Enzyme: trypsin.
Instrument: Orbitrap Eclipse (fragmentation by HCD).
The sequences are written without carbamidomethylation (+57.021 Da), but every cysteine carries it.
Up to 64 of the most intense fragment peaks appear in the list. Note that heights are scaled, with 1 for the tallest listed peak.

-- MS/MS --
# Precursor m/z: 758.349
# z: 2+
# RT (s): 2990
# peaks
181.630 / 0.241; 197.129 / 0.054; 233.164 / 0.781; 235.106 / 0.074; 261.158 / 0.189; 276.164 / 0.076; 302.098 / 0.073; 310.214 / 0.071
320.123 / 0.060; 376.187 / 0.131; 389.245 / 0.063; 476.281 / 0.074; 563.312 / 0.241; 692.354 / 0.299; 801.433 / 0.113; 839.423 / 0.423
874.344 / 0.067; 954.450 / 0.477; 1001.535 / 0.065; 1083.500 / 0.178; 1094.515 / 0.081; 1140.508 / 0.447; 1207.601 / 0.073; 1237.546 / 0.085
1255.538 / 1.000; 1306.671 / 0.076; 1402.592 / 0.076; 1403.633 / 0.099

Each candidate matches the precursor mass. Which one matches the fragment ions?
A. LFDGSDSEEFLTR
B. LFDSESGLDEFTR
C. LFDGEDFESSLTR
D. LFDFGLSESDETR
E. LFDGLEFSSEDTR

C = LFDGEDFESSLTR.

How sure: 0.99
Fragment ions: 1255.54 (y11); 233.16 (a2); 954.45 (y8); 1140.51 (y10); 839.42 (y7); 692.35 (y6); 563.31 (y5); 261.16 (b2); 1083.50 (y9); 376.19 (b3); 1402.59 (y12); 276.16 (y2); 476.28 (y4); 302.10 (DGE internal); 389.25 (y3); 320.12 (FDG internal)